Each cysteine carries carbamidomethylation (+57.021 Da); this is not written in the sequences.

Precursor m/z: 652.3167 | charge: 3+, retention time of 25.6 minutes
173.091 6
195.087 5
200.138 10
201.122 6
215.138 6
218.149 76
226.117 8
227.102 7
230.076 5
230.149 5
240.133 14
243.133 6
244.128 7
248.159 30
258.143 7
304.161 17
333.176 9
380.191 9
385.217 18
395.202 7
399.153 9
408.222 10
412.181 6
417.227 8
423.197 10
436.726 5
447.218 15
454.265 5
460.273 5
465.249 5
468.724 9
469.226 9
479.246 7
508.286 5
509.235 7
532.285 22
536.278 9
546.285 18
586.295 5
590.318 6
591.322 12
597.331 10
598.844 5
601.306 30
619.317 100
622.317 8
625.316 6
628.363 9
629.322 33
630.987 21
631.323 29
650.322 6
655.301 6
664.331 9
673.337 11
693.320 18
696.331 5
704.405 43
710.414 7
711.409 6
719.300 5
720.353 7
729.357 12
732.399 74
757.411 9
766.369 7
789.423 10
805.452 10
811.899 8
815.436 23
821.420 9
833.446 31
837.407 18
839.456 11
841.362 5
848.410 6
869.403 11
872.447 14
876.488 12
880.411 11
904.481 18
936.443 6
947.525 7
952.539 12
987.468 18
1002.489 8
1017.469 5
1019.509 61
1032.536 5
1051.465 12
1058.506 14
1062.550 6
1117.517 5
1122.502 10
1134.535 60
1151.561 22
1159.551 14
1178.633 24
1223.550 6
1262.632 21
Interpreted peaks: {"y2 +AK": 218.149, "y3 +D": 333.176, "y4 +N": 447.218, "y5 +V": 546.285, "y6 +M[Oxidation]": 693.320, "y7 +K": 821.420, "y8 +D": 936.443, "y8^2": 468.724, "y9 +N[Deamidated]": 1051.465, "y10 +A": 1122.502, "y11 +T": 1223.550, "b3 +RVE": 385.217, "b4 +F": 532.285, "b5 +S": 619.317, "b6 +I": 732.399, "b7 +T": 833.446, "b7^2": 417.227, "b8 +A": 904.481, "b9 +N[Deamidated]": 1019.509, "b10 +D": 1134.535, "b11 +K": 1262.632, "b14^2 +M[Oxidation]VN": 811.899, "b15^2 +D": 869.403, "y2-18": 200.138, "y2-17": 201.122, "y6-64": 629.322, "y7-64": 757.411, "y8-64": 872.447, "y8-64^2": 436.726, "y9-64": 987.468, "y10-64": 1058.506, "y11-64": 1159.551, "b5-18": 601.306, "b7-18": 815.436, "b7-18^2": 408.222, "b9-17": 1002.489, "b10-17": 1117.517, "b12-18^2": 696.331, "a5": 591.322, "a6": 704.405, "a7": 805.452, "a8": 876.488, "parent-64^3": 630.987, "int(TA)": 173.091, "int(IT)": 215.138, "int(ND)": 230.076, "int(DK)": 244.128, "y8^2 isotope": 469.226, "parent-64^3 isotope": 631.323}
Sequence: RVEFSITAN[Deamidated]DKM[Oxidation]VNDAK (confidence 99%)
Modified residues: deamidation on N9 and oxidation on M12 | Elemental formula: C82H135N23O30S | Monoisotopic mass: 1953.9466 Da | Precursor error: -9.4 ppm | Cleavages seen: 13 of 16

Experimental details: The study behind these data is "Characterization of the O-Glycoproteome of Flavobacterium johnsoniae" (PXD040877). Derived from Flavobacterium johnsoniae UW101. Recorded for this sample: strain: UW101; material: soluble fraction; extract: SDS-PAGE gel bands, trypsin digest. Protease: trypsin. MS instrument: Orbitrap Fusion Lumos.